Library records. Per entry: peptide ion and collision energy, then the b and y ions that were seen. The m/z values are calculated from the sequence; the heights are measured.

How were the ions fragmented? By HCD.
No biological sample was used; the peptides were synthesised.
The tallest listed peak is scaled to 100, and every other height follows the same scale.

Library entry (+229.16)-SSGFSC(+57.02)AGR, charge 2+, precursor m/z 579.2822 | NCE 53
-----
175.12  82 y1
232.14  13 y2
303.18  16 y3
317.20  22 b1
404.23  22 b2
461.26  100 b3
463.21  10 y4
550.24  10 y5
608.32  50 b4
695.36  19 b5
-----

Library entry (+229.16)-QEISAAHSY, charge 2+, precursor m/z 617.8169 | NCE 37
-----
182.08  6 y1
269.11  4 y2
358.23  10 b1
406.17  10 y3
483.76  5 b7(2+)
487.27  23 b2
527.28  9 b8(2+)
600.36  20 b3
687.39  36 b4
758.42  76 b5
829.46  100 b6
-----

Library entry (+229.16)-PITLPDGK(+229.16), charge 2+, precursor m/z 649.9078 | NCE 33
-----
327.22  2 b1
376.28  6 y1
433.30  97 y2
440.31  33 b2
541.35  42 b3
548.32  3 y3
645.38  100 y4
654.44  53 b4
758.46  15 y5
859.51  19 y6
866.52  29 b6
972.59  4 y7
-----

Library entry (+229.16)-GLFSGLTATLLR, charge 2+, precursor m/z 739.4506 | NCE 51
-----
175.12  87 y1
287.19  85 b1
288.20  12 y2
400.28  57 b2
401.29  12 y3
502.33  3 y4
547.34  34 b3
573.37  3 y5
634.38  37 b4
674.42  4 y6
691.40  100 b5
804.48  32 b6
844.53  2 y8
905.53  11 b7
931.56  4 y9
976.57  3 b8
-----

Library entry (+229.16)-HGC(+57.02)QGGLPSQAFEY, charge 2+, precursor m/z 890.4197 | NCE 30
-----
182.08  2 y1
311.12  2 y2
367.23  9 b1
424.25  2 b2
458.19  3 y3
470.24  23 b7(2+)
518.76  3 b8(2+)
562.28  6 b9(2+)
584.28  3 b3
626.31  14 b10(2+)
661.83  32 b11(2+)
712.34  6 b4
735.36  2 b12(2+)
769.36  5 b5
799.88  4 b13(2+)
826.38  30 b6
841.37  7 y7
939.47  100 b7
1123.55  4 b9
1251.61  5 b10
1322.65  4 b11
-----

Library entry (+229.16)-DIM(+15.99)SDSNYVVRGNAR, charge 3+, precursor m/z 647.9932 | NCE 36
-----
175.12  22 y1
246.16  2 y2
287.16  2 y5(2+)
336.70  1 y6(2+)
345.20  23 b1
360.20  1 y3
386.23  2 y7(2+)
417.22  14 y4
458.28  14 b2
467.76  3 y8(2+)
524.79  4 y9(2+)
568.30  100 y10(2+)
605.32  9 b3
625.82  13 y11(2+)
669.33  11 y12(2+)
672.39  2 y6
692.35  2 b4
742.85  1 y13(2+)
763.38  1 b11(2+)
799.39  3 y14(2+)
807.38  13 b5
848.91  3 b13(2+)
884.43  4 b14(2+)
894.41  8 b6
1008.45  9 b7
1171.51  2 b8
-----

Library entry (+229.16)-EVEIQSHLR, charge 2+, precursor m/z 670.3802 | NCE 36
-----
175.12  100 y1
288.20  18 y2
359.21  48 b1
425.26  13 y3
458.28  26 b2
512.29  12 y4
526.78  29 b7(2+)
583.32  9 b8(2+)
587.32  60 b3
640.35  29 y5
700.41  25 b4
753.44  32 y6
828.47  42 b5
882.48  19 y7
915.50  56 b6
981.55  45 y8
1052.56  16 b7
-----

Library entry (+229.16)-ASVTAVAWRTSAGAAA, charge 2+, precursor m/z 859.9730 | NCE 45
-----
161.09  13 y2
301.21  76 b1
360.19  4 y5
388.24  78 b2
487.31  36 b3
586.34  5 b9(2+)
588.36  59 b4
659.39  100 b5
704.37  4 y8
758.46  54 b6
829.50  38 b7
890.45  6 y9
961.48  6 y10
1015.58  6 b8
1060.55  5 y11
1131.59  6 y12
1232.64  5 y13
1331.71  4 y14
1418.74  7 y15
-----